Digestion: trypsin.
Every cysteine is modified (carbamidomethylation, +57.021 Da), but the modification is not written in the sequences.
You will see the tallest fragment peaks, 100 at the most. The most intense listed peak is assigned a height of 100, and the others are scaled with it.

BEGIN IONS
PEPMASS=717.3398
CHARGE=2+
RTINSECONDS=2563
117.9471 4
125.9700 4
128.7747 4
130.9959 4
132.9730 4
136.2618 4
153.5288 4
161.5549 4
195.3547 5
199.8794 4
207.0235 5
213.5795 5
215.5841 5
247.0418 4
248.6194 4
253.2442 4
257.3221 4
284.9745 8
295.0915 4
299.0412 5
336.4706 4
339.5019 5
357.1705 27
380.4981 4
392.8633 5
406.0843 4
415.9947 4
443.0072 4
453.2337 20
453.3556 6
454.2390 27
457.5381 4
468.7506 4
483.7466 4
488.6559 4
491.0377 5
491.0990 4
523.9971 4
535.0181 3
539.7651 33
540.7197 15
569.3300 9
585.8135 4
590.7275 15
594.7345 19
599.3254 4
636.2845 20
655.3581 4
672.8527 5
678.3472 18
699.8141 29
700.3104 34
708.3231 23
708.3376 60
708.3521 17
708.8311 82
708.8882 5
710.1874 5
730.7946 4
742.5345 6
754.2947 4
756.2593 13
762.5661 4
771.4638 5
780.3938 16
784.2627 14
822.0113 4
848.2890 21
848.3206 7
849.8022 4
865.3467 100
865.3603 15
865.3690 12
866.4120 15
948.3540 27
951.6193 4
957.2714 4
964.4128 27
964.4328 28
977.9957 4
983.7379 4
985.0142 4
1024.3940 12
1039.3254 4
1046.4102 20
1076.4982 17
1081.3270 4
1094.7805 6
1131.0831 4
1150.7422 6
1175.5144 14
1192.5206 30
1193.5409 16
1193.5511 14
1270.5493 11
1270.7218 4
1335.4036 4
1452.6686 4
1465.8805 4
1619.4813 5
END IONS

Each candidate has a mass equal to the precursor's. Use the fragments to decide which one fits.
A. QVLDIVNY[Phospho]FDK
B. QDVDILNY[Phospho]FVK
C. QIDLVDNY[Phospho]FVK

The answer is C. How many b and y ions match? 2 for A, 1 for B and 6 for C.

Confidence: high
Fragment matches: 357.1705 [b3]; 453.2337 [b4-NH3]; 569.3300 [b5]; 636.2845 [y4]; 708.3376 [precursor-H2O(2+)]; 708.8311 [precursor-NH3(2+)]; 780.3938 [b7-H2O]; 848.3206 [y6-NH3]; 865.3467 [y6]; 964.4128 [y7]; 1024.3940 [b8-NH3]; 1175.5144 [y9-NH3]; 1192.5206 [y9]; 1270.5493 [b10-NH3]